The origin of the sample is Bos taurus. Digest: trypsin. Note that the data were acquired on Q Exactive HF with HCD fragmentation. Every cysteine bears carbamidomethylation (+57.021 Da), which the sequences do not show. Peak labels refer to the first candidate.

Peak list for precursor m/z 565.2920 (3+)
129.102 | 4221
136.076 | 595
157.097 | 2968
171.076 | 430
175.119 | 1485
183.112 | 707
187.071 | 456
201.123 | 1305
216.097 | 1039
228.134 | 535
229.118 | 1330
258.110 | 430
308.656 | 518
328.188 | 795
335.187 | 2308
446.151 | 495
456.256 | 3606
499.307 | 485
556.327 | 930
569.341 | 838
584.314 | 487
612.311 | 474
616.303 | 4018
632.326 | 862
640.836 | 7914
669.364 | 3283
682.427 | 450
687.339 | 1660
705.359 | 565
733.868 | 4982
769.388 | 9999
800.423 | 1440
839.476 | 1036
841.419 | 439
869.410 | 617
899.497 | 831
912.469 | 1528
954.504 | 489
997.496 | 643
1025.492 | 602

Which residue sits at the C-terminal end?
Arginine, R.

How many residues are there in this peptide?
18 residues.

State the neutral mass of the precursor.
First m/z − 1.00728, then × 3: 1692.854 Da.

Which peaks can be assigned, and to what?
- 175.119: y1 +R
- 499.307: y5
- 556.327: y6 +G
- 669.364: y7 +P[+15.9949]
- 335.187: y7^2+
- 839.476: y9 +GL
- 954.504: y10 +D
- 584.314: y12^2+ +GR
- 640.836: y13^2+ +P[+15.9949]
- 705.359: y14^2+ +E
- 733.868: y15^2+ +G
- 769.388: y16^2+ +A
- 157.097: b2 +GV
- 228.134: b3 +A
- 1025.492: b11
- 632.326: y13-NH3^2+
- 129.102: a2
- 171.076: int. P[+15.9949]G
- 187.071: int. GE
- 258.110: int. AGE
- 612.311: int. P[+15.9949]GRDGL

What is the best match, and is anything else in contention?
GVAGEP[+15.9949]GRDGLP[+15.9949]GGPGLR (85%); GVAGEP[+15.9949]GRDGLPGGP[+15.9949]GLR (5%)
Too few site-determining ions to place the modification firmly.

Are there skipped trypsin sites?
Missed cleavages: 1; C-terminal to R8.

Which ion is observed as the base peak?
m/z 769.388 is labelled y16^2+, which refers to the last 16 residues (AGEPGRDGLPGGPGLR), charge 2+.

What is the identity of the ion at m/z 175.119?
Ion: y1. m/z: 175.119. Corresponds to the last residue (R), charge 1+.

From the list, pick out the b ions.
b2, b3 and b11.